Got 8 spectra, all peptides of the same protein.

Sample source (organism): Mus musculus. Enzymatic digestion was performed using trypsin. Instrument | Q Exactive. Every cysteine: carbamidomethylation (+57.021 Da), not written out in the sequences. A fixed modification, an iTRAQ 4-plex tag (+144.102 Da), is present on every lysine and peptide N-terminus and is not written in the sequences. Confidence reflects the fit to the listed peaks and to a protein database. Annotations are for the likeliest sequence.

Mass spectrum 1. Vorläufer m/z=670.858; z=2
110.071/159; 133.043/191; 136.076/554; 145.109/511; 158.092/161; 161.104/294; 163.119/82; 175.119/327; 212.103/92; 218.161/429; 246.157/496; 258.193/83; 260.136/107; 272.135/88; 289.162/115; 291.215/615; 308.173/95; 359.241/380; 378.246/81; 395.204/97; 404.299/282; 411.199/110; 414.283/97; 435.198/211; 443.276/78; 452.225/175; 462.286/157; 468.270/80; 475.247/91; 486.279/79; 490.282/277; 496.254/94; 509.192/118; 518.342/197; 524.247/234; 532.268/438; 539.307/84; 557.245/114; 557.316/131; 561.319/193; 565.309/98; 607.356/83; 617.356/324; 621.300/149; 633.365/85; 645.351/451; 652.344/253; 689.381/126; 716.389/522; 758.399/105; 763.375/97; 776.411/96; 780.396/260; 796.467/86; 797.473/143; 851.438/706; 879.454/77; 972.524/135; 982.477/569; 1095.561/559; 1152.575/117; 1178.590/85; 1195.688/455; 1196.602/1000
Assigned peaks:
y_1 +R 175.119
y_3 +GG 289.162
y_4 +Y 452.225
y_5 +I 565.309
y_6 +S 652.344
y_7 +Q 780.396
y_8 +A 851.438
y_9 +M 982.477
y_10 +L 1095.561
b_1 +T 246.157
b_2 +L 359.241
b_3 +M 490.282
b_4 +A 561.319
b_5 +Q 689.381
b_6 +S 776.411
y_1-NH3 158.092
y_3-NH3 272.135
y_4-NH3 435.198
y_7-NH3 763.375
b_6-H2O 758.399
a_1 218.161
a_3 462.286
Y immonium 136.076
cleaved tag 145.109
Suggested sequence: TLMAQSIYGGR
Posterior probability: 99%

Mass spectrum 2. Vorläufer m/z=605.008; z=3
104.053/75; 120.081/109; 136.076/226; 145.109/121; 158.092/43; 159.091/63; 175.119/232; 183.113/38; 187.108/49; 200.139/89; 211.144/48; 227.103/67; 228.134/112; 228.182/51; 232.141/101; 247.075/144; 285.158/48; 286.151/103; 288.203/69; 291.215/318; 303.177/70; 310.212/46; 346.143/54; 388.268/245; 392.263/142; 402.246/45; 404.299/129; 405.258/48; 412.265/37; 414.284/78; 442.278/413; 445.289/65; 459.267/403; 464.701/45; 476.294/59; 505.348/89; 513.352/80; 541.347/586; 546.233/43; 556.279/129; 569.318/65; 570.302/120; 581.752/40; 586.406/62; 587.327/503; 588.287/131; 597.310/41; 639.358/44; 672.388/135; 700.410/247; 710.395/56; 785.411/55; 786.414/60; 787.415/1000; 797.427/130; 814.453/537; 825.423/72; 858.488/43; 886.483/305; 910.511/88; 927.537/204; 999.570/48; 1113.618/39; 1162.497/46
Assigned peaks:
y_1 +R 175.119
y_2 +Q 303.177
y_3 +V 402.246
y_4 +G 459.267
y_5 +Q 587.327
y_6 +I 700.410
y_7 +N 814.453
y_8 +L 927.537
b_1 +S 232.141
b_3 +PL 442.278
b_4 +V 541.347
b_5 +M 672.388
b_6 +D 787.415
b_7 +V 886.483
b_8 +L 999.570
b_9 +N 1113.618
y_1-NH3 158.092
y_2-NH3 286.151
y_5-NH3 570.302
y_7-NH3 797.427
y_8-NH3 910.511
a_3 414.284
a_4 513.352
a_7 858.488
internal-LN-CO 200.139
internal-PL 211.144
internal-LN 228.134
internal-MD 247.075
internal-QGV 285.158
internal-PLV 310.212
internal-VMD 346.143
internal-PLVMD 556.279
M immonium 104.053
cleaved tag 145.109
Suggested sequence: SPLVMDVLNIQGVQR
Posterior probability: 99%

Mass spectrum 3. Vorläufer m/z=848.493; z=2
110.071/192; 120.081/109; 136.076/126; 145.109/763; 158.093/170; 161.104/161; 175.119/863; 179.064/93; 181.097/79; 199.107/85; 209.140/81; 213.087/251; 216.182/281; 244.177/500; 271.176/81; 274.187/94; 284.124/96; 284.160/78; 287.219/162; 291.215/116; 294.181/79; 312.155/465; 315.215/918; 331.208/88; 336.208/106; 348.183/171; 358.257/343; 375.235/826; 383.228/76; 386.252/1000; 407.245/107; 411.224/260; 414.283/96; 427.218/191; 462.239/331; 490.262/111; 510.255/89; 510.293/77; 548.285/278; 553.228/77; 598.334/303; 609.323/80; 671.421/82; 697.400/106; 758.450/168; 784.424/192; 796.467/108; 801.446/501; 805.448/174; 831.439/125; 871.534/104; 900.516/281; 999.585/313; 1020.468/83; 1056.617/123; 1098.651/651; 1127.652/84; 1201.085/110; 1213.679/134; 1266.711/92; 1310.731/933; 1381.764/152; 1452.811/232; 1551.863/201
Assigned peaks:
y_1 +R 175.119
y_2 +V 274.187
y_3 +T 375.235
y_4 +D 490.262
y_7 +PTL 801.446
y_8 +V 900.516
y_9 +V 999.585
y_10 +V 1098.651
y_11 +D 1213.679
y_12 +P 1310.731
y_13 +A 1381.764
y_14 +A 1452.811
b_1 +V 244.177
b_2 +A 315.215
b_3 +A 386.252
b_5 +PD 598.334
b_6 +V 697.400
b_7 +V 796.467
y_1-NH3 158.093
y_7-NH3 784.424
a_1 216.182
a_2 287.219
a_3 358.257
internal-PT-H2O 181.097
internal-PT 199.107
internal-PD 213.087
internal-APD 284.124
internal-PDV 312.155
internal-PDVV 411.224
internal-PTLD 427.218
internal-PDVVV 510.293
cleaved tag 145.109
Suggested sequence: VAAPDVVVPTLDTVR
Posterior probability: 99%

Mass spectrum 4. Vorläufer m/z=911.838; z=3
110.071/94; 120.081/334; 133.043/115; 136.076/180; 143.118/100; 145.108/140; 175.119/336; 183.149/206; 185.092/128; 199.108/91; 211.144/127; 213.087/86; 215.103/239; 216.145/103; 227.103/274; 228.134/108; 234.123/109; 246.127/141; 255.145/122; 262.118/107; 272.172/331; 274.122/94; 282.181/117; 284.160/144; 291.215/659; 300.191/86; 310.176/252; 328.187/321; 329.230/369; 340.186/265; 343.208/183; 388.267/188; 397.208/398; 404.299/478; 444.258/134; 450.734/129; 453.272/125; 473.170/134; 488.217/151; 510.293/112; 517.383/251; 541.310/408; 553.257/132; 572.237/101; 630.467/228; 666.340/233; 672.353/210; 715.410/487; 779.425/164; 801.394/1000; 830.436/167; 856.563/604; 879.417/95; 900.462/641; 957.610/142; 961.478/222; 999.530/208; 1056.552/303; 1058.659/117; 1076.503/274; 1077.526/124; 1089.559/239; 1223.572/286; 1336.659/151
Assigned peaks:
y_1 +K 291.215
y_2 +L 404.299
y_3 +L 517.383
y_4 +L 630.467
y_6 +PE 856.563
y_7 +T 957.610
y_8 +T 1058.659
b_1 +A 216.145
b_2 +L 329.230
b_4 +PD 541.310
b_5 +M 672.353
b_6 +E 801.394
b_7 +V 900.462
b_8 +V 999.530
b_9 +G 1056.552
internal-LP-CO 183.149
internal-PD-CO 185.092
internal-TP 199.108
internal-LP 211.144
internal-PD 213.087
internal-PE 227.103
internal-LN 228.134
internal-NF-CO 234.123
internal-NF 262.118
internal-EVV-H2O 310.176
internal-EVV 328.187
internal-PEL 340.186
internal-PELL 453.272
internal-PDME 473.170
internal-PDMEV 572.237
F immonium 120.081
cleaved tag 145.108
Suggested sequence: ALPDMEVVGLNFSSATTPELLLK
Posterior probability: 99%

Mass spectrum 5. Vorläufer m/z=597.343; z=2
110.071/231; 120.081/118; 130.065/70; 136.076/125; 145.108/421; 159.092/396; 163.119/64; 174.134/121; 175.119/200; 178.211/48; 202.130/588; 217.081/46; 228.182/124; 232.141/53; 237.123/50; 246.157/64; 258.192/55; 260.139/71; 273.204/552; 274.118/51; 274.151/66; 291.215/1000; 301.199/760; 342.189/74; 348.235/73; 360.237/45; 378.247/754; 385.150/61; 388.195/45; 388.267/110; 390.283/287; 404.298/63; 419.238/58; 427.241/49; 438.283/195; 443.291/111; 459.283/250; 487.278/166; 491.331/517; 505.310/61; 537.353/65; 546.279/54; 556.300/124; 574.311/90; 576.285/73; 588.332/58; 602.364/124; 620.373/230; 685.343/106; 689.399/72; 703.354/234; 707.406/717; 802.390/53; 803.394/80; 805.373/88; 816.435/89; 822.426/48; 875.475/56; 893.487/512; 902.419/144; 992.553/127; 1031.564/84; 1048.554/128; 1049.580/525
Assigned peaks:
y_1 +K 291.215
y_2 +S 378.247
y_3 +L 491.331
y_4 +E 620.373
y_5 +S 707.406
y_6 +W 893.487
y_7 +V 992.553
b_1 +G 202.130
b_2 +V 301.199
b_3 +W 487.278
b_4 +S 574.311
b_5 +E 703.354
b_6 +L 816.435
y_2-H2O 360.237
y_4-H2O 602.364
y_5-H2O 689.399
y_6-H2O 875.475
b_4-H2O 556.300
b_5-H2O 685.343
a_1 174.134
a_2 273.204
a_3 459.283
parent-H2O^2 588.332
internal-SE 217.081
internal-WS 274.118
W immonium 159.092
cleaved tag 145.108
Suggested sequence: GVWSELSK
Posterior probability: 99%

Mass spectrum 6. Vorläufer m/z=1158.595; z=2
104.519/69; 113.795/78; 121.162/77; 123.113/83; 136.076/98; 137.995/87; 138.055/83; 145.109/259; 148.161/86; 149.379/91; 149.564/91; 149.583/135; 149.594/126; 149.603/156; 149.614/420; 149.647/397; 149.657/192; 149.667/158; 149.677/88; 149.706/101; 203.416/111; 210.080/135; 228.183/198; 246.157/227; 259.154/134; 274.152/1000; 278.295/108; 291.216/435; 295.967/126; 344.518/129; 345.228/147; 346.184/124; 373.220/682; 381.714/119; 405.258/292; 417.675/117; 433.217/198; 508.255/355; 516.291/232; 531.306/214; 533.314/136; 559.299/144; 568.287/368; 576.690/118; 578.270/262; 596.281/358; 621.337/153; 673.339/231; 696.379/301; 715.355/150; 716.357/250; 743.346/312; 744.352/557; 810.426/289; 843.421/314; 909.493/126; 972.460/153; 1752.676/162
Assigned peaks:
y_1 +K 291.216
y_2 +N 405.258
y_3 +Q 533.314
y_4 +Y 696.379
y_5 +N 810.426
y_6 +V 909.493
b_1 +E 274.152
b_2 +V 373.220
b_3 +W 559.299
b_4 +N 673.339
y_3-NH3 516.291
a_1 246.157
a_2 345.228
a_3 531.306
Y immonium 136.076
cleaved tag 145.109
Suggested sequence: EVWNTYELDLVNYQNK
Posterior probability: 99%

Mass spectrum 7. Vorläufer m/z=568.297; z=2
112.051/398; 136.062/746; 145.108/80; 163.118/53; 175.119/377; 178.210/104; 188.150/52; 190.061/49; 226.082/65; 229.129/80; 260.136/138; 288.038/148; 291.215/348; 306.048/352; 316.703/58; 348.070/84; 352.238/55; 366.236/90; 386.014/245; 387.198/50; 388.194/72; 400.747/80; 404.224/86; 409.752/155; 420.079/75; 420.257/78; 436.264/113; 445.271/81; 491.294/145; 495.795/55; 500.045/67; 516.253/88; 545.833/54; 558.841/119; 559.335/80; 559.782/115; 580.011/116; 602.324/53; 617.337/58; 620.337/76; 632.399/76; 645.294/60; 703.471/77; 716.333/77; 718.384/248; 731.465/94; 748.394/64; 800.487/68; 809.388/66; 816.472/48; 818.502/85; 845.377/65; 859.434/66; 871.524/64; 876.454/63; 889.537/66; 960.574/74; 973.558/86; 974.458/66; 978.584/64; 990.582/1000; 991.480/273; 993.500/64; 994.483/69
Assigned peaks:
y_1 +K 291.215
y_2 +E 420.257
y_3 +A 491.294
y_4 +E 620.337
y_5 +Q 748.394
y_6 +Q 876.454
b_1 +D 260.136
b_2 +Q 388.194
b_3 +Q 516.253
b_4 +E 645.294
b_5 +A 716.333
b_6 +E 845.377
y_4-H2O 602.324
y_6-NH3 859.434
parent-NH3^2 559.782
cleaved tag 145.108
Suggested sequence: DQQEAEK
Posterior probability: 99%

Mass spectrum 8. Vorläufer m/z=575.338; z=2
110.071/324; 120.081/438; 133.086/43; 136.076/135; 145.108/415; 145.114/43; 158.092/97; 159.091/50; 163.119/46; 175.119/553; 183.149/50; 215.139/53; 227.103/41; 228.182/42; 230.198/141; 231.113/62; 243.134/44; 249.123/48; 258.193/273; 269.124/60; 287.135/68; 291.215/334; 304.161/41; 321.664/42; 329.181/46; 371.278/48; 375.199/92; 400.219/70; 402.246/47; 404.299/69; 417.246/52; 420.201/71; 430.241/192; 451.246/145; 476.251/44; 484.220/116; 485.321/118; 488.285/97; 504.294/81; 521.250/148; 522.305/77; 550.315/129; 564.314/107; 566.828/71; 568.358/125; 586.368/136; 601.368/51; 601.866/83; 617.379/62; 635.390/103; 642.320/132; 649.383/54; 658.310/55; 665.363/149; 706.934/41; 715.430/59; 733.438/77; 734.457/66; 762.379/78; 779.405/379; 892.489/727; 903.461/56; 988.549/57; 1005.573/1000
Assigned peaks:
y_1 +R 175.119
y_2 +E 304.161
y_3 +L 417.246
y_4 +F 564.314
y_5 +T 665.363
y_6 +N 779.405
y_7 +L 892.489
b_1 +L 258.193
b_2 +L 371.278
b_3 +N 485.321
b_4 +T 586.368
b_5 +F 733.438
y_1-NH3 158.092
y_2-NH3 287.135
y_3-NH3 400.219
y_6-NH3 762.379
b_4-H2O 568.358
b_5-H2O 715.430
a_1 230.198
parent-NH3^2 566.828
internal-LE-CO 215.139
internal-TF-H2O 231.113
internal-LE 243.134
internal-TF 249.123
internal-LNT 329.181
internal-LNTF 476.251
F immonium 120.081
cleaved tag 145.108
Suggested sequence: LLNTFLER
Posterior probability: 99%

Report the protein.
Cytoplasmic dynein 1 heavy chain 1 (Dync1h1, Q9JHU4).